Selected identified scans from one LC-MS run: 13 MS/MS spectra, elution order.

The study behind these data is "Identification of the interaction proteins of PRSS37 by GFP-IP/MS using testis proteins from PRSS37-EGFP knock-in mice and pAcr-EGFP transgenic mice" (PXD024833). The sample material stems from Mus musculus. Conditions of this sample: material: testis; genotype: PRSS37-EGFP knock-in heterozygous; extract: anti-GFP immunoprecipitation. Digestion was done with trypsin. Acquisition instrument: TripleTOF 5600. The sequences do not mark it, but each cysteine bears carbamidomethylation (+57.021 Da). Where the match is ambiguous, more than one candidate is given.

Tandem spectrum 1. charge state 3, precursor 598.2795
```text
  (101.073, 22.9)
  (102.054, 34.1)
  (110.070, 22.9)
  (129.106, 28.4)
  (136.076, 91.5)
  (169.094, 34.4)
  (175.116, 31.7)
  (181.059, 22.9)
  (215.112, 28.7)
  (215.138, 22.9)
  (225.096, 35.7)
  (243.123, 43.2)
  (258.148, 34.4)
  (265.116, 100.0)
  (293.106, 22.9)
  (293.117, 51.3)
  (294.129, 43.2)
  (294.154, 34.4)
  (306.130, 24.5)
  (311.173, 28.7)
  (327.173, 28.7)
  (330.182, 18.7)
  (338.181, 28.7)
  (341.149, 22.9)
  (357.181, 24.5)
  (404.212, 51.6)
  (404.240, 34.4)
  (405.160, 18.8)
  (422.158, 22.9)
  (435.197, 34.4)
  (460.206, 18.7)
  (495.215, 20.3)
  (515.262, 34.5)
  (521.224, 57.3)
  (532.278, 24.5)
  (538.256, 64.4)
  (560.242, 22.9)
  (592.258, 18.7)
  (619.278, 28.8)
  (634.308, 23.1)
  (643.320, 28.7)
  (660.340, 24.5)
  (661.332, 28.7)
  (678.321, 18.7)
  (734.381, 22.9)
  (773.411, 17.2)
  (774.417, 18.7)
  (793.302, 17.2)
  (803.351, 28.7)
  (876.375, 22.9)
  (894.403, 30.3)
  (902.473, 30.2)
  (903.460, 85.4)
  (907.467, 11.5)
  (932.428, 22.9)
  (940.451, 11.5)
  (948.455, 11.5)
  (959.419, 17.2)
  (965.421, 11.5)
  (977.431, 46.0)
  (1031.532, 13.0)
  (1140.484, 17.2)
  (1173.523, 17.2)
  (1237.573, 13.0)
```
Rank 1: QNLEAPVM(+15.99)TDKDCQK
Certainty: 90%
Marked peaks: 538.256 = b5-18 | 521.224 = y8(2+) | 977.431 = y8-64 | 225.096 = b2-18 | 258.148 = y2-17 | 435.197 = y3 | 102.054 = imm E | 894.403 = y7 | 619.278 = y10(2+) | 215.112 = a2 | 338.181 = b3-18 | 101.073 = a1 | 734.381 = b7-18 | 876.375 = y7-18 | 678.321 = y5 | 1140.484 = y9 | 1237.573 = y10

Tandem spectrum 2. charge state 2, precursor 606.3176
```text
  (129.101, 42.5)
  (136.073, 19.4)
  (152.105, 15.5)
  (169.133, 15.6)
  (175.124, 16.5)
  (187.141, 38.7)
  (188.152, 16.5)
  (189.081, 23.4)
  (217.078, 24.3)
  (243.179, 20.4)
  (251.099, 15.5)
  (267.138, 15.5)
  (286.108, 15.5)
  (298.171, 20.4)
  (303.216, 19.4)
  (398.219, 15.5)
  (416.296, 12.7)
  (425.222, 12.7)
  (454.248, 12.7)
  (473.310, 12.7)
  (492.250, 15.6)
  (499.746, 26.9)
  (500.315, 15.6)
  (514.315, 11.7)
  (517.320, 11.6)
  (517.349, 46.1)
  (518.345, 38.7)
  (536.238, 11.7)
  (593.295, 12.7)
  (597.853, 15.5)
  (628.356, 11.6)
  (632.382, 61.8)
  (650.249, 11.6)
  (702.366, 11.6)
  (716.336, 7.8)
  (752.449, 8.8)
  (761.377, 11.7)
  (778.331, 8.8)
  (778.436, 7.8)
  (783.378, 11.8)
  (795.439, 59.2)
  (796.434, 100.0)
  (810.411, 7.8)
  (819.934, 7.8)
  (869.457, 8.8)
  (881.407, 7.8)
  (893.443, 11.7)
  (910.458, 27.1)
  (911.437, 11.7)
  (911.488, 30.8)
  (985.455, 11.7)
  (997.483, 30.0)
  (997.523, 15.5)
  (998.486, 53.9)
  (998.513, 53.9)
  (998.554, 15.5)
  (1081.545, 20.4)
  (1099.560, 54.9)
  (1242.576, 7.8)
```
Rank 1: LTSDYDTLKR
Certainty: 99%
Marked peaks: 632.382 = y5 | 795.439 = y6 | 517.349 = y4 | 187.141 = a2 | 997.483 = y8 | 910.458 = y7 | 136.073 = imm Y | 303.216 = y2 | 500.315 = y4-17 | 398.219 = y6(2+) | 416.296 = y3 | 893.443 = y7-17 | 778.331 = b7-18

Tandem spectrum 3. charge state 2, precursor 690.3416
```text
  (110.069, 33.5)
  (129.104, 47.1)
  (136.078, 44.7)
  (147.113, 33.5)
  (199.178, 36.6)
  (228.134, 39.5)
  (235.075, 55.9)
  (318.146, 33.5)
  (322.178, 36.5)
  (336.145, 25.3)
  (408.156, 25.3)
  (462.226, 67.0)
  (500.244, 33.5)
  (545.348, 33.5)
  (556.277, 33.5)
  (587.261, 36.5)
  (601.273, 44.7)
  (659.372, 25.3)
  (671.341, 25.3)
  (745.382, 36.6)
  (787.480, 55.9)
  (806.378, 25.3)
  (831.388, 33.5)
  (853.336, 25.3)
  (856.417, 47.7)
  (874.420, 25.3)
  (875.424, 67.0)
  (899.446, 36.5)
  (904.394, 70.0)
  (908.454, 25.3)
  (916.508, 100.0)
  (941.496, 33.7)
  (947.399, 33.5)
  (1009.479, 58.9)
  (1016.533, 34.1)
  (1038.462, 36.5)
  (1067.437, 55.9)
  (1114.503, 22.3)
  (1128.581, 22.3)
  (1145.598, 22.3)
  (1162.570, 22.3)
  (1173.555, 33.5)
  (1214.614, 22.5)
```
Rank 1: M(+15.99)STQELEELRK
Certainty: 98%
Marked peaks: 916.508 = y7 | 235.075 = b2 | 787.480 = y6 | 129.104 = y1-18 | 147.113 = y1 | 545.348 = y4 | 1214.614 = y10-18 | 1128.581 = y9-17 | 1145.598 = y9

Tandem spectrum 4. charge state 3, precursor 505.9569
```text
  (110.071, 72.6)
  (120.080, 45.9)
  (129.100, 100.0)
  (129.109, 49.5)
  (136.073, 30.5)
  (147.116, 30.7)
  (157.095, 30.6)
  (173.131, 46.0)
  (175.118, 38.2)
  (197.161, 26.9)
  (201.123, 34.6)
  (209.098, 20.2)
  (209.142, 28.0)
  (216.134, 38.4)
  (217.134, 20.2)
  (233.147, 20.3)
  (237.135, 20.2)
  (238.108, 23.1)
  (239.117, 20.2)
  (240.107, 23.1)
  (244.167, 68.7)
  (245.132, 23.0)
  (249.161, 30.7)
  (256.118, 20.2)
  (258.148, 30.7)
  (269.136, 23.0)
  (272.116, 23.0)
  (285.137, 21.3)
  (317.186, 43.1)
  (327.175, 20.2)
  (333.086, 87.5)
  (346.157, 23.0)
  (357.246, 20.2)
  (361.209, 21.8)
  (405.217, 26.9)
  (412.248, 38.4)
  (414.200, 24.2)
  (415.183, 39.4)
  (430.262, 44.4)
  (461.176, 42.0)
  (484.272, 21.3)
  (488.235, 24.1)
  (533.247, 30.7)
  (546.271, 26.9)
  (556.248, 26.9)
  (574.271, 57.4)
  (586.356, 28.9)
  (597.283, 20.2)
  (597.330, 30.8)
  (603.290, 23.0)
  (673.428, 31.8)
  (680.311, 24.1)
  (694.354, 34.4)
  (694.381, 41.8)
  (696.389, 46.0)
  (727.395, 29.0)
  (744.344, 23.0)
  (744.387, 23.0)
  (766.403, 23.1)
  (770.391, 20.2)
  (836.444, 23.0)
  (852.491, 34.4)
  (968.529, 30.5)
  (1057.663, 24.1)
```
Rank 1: KCGDILGVTSKLPK
Certainty: 90%
Marked peaks: 244.167 = y2 | 574.271 = b5 | 461.176 = b4 | 694.381 = y13(2+) | 673.428 = y6 | 147.116 = y1 | 546.271 = a5 | 556.248 = b5-18 | 346.157 = b3 | 744.387 = b7 | 357.246 = y3

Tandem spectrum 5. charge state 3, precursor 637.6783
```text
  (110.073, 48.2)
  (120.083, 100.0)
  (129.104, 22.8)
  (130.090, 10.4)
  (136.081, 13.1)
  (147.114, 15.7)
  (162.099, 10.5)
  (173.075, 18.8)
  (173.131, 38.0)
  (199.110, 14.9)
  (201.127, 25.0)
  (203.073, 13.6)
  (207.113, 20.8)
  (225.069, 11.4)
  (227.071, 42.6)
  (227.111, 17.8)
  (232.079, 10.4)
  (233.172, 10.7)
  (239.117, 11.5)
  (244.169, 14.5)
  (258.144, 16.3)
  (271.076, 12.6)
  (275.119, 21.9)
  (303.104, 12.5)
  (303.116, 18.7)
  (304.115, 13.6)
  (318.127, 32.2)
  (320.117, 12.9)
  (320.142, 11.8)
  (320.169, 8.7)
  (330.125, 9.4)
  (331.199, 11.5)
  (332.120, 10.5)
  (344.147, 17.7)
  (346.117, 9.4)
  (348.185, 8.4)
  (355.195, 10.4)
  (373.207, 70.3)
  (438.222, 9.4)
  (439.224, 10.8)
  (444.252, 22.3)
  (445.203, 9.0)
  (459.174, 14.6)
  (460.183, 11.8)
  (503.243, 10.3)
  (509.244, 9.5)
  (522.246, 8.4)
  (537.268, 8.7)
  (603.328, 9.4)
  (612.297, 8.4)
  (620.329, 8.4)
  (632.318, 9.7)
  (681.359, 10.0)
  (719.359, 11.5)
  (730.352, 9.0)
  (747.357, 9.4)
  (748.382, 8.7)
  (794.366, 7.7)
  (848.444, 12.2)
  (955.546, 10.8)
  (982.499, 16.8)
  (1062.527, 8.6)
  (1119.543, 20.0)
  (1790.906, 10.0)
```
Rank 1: TVTSLVSHMHGAVLFSPK
Certainty: 90%
Marked peaks: 120.083 = imm F | 110.073 = imm H | 173.131 = a2 | 201.127 = b2 | 129.104 = y1-18 | 147.114 = y1 | 244.169 = y2 | 331.199 = y3 | 955.546 = y9 | 130.090 = y1-17 | 603.328 = y11-18(2+)

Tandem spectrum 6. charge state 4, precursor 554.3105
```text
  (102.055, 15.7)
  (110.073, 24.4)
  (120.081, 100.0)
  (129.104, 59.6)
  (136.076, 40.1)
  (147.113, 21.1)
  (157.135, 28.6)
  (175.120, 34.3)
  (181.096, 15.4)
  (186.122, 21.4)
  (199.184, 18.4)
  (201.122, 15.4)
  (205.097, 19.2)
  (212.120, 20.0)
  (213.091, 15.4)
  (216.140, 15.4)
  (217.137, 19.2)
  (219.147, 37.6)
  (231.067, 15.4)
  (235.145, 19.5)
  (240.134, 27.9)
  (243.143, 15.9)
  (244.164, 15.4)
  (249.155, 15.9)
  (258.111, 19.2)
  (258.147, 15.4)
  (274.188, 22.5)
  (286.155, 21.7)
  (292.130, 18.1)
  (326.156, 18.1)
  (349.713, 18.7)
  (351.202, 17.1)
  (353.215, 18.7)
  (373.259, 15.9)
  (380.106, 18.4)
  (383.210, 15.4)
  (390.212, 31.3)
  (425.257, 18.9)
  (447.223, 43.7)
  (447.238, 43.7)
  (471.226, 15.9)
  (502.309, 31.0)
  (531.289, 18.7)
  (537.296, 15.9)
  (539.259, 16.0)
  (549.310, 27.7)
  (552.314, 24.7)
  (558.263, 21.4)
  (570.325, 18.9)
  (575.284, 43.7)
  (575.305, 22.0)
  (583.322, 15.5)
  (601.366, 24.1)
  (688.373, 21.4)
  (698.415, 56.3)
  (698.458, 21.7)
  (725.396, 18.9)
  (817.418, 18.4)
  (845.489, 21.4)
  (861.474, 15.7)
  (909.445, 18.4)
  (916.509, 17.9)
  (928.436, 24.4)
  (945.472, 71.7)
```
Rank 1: LLKGESSLEALKQELQGSQR
Certainty: 90%
Marked peaks: 945.472 = y8 | 447.238 = y4 | 575.284 = y5 | 175.120 = y1 | 390.212 = y3 | 928.436 = y8-17 | 286.155 = y2-17 | 558.263 = y5-17 | 688.373 = y6 | 199.184 = a2 | 817.418 = y7 | 537.296 = y9(2+) | 102.055 = imm E

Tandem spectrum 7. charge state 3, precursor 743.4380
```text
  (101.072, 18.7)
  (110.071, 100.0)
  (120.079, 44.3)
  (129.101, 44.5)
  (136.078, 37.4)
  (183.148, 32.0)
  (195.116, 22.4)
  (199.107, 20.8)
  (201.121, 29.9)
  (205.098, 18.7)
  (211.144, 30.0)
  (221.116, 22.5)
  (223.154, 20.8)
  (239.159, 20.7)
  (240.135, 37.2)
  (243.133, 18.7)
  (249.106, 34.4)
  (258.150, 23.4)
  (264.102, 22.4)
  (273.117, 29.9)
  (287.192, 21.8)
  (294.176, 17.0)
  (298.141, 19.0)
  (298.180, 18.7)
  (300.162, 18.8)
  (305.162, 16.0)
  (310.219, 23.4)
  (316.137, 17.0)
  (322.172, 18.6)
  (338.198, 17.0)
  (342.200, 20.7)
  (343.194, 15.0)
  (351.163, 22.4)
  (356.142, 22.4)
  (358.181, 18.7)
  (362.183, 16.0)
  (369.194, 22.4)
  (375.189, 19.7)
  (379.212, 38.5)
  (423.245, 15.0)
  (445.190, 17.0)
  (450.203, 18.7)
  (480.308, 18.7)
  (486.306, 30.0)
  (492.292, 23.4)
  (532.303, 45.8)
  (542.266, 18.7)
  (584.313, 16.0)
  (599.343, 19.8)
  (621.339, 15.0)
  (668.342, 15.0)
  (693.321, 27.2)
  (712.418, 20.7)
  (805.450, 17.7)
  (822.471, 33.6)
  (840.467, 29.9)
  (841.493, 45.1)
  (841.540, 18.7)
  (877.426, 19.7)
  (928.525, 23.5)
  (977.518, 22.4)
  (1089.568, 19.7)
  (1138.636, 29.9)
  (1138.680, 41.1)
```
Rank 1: KEVELLQHLPLSPLVSGLQK
Certainty: 90%
Marked peaks: 110.071 = imm H | 532.303 = y5 | 841.493 = y8 | 129.101 = y1-18 | 1138.680 = y11 | 240.135 = b2-18 | 822.471 = b7-18 | 840.467 = b7 | 928.525 = y9 | 258.150 = b2 | 492.292 = internal LLQH | 977.518 = b8 | 342.200 = internal VEL | 712.418 = b6 | 599.343 = b5

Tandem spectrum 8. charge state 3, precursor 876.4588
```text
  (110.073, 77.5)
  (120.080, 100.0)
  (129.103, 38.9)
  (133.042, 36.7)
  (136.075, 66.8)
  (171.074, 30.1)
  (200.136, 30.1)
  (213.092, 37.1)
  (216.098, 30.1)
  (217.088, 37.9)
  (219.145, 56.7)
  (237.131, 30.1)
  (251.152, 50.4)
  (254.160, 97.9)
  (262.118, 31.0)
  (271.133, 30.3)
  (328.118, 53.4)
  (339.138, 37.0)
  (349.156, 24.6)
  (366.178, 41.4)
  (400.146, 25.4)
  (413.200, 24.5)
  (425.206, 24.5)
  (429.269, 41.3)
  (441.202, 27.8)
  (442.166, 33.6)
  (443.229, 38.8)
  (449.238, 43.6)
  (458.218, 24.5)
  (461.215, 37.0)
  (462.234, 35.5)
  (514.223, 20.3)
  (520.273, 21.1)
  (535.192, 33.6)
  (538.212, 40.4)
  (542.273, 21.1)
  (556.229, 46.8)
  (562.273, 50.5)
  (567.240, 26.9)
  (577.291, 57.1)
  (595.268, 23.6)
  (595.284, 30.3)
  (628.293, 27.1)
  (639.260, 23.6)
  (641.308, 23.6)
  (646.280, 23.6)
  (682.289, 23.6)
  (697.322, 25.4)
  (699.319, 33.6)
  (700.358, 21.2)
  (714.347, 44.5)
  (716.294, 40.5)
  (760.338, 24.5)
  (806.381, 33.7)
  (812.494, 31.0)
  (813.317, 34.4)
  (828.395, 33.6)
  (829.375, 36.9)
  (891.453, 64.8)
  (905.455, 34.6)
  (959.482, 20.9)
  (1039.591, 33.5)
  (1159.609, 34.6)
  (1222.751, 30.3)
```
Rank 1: CKEEVISLIESNSVVIIHGATGSGK
Certainty: 90%
Marked peaks: 110.073 = imm H | 577.291 = y7 | 714.347 = y8 | 449.238 = y5 | 129.103 = y1-18 | 829.375 = b7-17 | 133.042 = a1 | 828.395 = b7-18 | 1039.591 = y11 | 697.322 = y8-17 | 646.280 = b5 | 520.273 = y6 | 959.482 = b8

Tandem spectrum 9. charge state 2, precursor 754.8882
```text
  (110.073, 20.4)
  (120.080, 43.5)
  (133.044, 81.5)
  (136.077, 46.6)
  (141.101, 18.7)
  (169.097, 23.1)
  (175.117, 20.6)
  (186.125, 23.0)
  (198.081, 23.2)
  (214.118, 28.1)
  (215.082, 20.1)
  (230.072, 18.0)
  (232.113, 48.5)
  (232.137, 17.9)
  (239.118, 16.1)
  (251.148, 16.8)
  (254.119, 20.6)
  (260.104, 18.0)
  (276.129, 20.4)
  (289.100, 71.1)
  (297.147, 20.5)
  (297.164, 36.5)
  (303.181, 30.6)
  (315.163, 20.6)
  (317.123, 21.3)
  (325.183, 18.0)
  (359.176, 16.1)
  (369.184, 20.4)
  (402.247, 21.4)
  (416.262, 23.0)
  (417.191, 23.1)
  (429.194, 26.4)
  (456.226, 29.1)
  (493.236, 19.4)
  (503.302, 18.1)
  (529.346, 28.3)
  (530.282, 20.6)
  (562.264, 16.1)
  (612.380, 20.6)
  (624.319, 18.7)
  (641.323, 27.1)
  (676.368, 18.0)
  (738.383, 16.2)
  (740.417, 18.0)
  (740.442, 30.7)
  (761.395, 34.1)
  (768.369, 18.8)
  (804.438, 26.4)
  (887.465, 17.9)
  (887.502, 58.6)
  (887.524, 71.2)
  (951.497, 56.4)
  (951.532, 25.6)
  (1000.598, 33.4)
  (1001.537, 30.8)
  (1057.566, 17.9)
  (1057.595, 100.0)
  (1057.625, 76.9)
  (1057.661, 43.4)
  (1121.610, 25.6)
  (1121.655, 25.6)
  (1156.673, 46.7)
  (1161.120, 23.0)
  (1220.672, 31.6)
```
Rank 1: GACVGIFQM(+15.99)ILAGR
Certainty: 99%
Marked peaks: 133.044 = imm C(cam) | 289.100 = b3 | 887.502 = y8-64 | 951.497 = y8 | 1156.673 = y11-64 | 120.080 = imm F | 1000.598 = y9-64 | 1220.672 = y11 | 740.442 = y7-64 | 303.181 = y3 | 529.346 = y5 | 804.438 = y7 | 1121.610 = y10 | 416.262 = y4 | 175.117 = y1 | 612.380 = y6-64 | 676.368 = y6 | 232.137 = y2

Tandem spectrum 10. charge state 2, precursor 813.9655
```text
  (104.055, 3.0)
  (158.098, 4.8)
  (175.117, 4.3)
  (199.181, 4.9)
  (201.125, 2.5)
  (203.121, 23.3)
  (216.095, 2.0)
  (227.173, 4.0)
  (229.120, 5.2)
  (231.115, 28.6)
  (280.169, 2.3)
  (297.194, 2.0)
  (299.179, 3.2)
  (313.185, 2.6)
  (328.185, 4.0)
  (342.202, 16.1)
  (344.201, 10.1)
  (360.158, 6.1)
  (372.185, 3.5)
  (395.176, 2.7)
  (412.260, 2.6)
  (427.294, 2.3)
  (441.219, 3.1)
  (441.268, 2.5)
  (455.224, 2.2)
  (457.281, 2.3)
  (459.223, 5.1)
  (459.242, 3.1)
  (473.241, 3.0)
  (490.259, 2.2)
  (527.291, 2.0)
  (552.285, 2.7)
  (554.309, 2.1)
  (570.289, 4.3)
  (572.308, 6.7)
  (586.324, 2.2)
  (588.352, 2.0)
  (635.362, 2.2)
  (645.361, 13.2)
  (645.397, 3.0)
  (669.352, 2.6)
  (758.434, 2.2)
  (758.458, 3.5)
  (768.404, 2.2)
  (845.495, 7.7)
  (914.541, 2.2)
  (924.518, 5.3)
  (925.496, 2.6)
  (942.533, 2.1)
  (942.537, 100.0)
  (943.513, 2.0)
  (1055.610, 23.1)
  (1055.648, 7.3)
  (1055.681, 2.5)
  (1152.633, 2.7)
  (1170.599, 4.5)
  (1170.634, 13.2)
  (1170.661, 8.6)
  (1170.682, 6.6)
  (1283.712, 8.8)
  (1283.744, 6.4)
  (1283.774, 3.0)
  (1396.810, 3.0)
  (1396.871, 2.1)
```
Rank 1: MVLLDLPSIGSQVVR
Certainty: 99%
Marked peaks: 942.537 = y9 | 231.115 = b2 | 203.121 = a2 | 1055.610 = y10 | 342.202 = internal LLD | 645.361 = y6 | 344.201 = b3 | 1170.661 = y11 | 845.495 = y8 | 572.308 = b5 | 1283.744 = y12 | 924.518 = y9-18 | 229.120 = internal LD | 199.181 = internal LL-28 | 570.289 = internal PSIGSQ | 175.117 = y1 | 227.173 = internal LL | 758.458 = y7 | 372.185 = internal GSQV | 104.055 = imm M | 1396.810 = y13 | 1152.633 = y11-18 | 925.496 = y9-17 | 201.125 = internal SI | 441.268 = internal VLLD | 457.281 = b4 | 554.309 = b5-18 | 588.352 = y5

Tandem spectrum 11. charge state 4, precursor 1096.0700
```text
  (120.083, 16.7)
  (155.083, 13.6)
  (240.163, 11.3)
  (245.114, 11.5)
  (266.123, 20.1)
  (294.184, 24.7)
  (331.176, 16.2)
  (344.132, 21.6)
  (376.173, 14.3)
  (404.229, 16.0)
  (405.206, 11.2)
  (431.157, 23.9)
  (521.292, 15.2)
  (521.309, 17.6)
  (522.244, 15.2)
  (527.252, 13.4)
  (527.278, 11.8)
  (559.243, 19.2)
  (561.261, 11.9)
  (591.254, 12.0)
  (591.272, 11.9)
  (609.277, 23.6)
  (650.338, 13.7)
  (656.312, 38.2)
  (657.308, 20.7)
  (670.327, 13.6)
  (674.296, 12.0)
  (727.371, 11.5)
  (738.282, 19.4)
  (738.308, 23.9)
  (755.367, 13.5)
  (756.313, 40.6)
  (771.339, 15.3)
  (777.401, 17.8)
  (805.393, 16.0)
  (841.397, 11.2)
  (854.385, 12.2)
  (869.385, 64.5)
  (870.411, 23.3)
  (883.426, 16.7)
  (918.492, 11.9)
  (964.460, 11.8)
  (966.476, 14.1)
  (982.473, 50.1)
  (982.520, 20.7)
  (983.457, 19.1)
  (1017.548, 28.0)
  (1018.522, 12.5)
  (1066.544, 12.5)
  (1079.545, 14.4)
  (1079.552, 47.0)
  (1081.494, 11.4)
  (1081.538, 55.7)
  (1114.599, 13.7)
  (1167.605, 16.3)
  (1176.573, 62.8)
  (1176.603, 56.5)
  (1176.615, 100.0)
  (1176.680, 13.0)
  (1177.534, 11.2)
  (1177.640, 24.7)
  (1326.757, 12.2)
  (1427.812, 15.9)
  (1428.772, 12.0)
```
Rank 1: HQQQSM(+15.99)LLVPMDSPGITVIRPLSVFGLEDPPGGFAEVQFK
Certainty: 90%
Marked peaks: 869.385 = b7 | 1176.603 = y11 | 1081.538 = b9 | 982.473 = b8 | 1079.552 = y10 | 756.313 = b6 | 1017.548 = b9-64 | 294.184 = y2 | 431.157 = internal PMDS | 738.308 = b6-18 | 609.277 = b5 | 266.123 = b2 | 521.309 = y4 | 120.083 = imm F | 805.393 = b7-64 | 404.229 = y3-18 | 522.244 = b4 | 376.173 = b3-18 | 650.338 = y5 | 1114.599 = b10-64 | 591.272 = b5-18 | 964.460 = b8-18 | 841.397 = a7 | 405.206 = y3-17

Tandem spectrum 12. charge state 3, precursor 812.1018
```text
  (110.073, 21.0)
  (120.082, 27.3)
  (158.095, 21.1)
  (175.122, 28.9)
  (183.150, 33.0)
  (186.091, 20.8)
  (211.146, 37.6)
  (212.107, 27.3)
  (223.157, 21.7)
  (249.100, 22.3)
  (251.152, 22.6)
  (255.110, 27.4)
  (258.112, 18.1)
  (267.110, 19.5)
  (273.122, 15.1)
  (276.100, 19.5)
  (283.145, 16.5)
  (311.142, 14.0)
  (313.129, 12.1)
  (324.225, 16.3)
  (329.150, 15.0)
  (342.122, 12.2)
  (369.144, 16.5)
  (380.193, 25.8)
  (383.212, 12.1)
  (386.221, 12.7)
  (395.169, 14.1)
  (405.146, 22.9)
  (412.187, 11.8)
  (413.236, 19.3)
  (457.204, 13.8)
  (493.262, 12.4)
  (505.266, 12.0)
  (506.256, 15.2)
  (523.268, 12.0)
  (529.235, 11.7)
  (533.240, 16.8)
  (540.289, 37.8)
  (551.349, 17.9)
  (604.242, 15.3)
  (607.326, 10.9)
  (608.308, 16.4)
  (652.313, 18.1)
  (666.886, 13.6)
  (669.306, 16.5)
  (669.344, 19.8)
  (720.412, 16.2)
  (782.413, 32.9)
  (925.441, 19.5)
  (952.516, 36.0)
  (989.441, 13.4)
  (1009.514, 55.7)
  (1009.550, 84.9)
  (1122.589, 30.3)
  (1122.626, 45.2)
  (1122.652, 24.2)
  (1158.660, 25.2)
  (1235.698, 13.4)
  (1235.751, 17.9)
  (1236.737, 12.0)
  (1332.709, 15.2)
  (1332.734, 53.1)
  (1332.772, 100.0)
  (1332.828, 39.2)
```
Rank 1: NASLM(+15.99)QEAGAIPLLGGLLEHLDR
Certainty: 99%
Marked peaks: 1332.772 = y12 | 1009.550 = y9 | 1122.626 = y10 | 540.289 = y4 | 952.516 = y8 | 782.413 = y6 | 175.122 = y1 | 255.110 = b3-18 | 380.193 = internal LEH | 405.146 = internal M(+15.99)QE | 158.095 = a2 | 110.073 = imm H | 186.091 = b2 | 669.344 = y5 | 925.441 = b10-64 | 652.313 = y5-17 | 533.240 = b5 | 273.122 = b3 | 666.886 = y12(2+) | 989.441 = b10 | 1235.698 = y11 | 505.266 = y9(2+) | 523.268 = y4-17

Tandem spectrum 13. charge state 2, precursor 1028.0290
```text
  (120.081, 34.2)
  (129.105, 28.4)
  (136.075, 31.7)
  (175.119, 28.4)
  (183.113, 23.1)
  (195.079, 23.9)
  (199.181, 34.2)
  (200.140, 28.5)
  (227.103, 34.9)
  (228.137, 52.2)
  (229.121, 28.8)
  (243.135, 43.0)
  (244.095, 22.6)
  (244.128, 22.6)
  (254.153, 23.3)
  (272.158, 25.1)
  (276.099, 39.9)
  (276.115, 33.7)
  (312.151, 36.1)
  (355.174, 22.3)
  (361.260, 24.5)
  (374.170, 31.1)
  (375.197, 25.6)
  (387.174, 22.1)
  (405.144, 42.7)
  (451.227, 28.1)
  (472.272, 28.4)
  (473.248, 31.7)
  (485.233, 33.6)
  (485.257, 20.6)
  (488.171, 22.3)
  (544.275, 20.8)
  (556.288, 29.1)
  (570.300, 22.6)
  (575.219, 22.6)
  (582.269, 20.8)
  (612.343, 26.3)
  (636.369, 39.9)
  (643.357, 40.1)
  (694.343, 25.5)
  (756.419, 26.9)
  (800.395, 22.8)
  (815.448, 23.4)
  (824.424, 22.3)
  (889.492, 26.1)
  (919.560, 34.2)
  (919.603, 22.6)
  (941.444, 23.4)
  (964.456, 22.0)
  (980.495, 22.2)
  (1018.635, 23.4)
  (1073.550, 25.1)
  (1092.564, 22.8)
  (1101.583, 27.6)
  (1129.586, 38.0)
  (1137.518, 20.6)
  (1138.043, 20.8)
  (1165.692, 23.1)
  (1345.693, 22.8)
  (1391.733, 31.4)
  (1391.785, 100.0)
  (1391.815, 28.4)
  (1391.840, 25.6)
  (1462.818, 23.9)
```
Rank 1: M(+15.99)QETSAPEFVGLIFQTLK
Certainty: 90%
Marked peaks: 1391.785 = y12 | 405.144 = b3 | 276.099 = b2 | 636.369 = y5 | 120.081 = imm F | 919.560 = y8 | 374.170 = internal PEF | 472.272 = y4-17 | 1462.818 = y13 | 1018.635 = y9 | 1165.692 = y10 | 575.219 = b5-18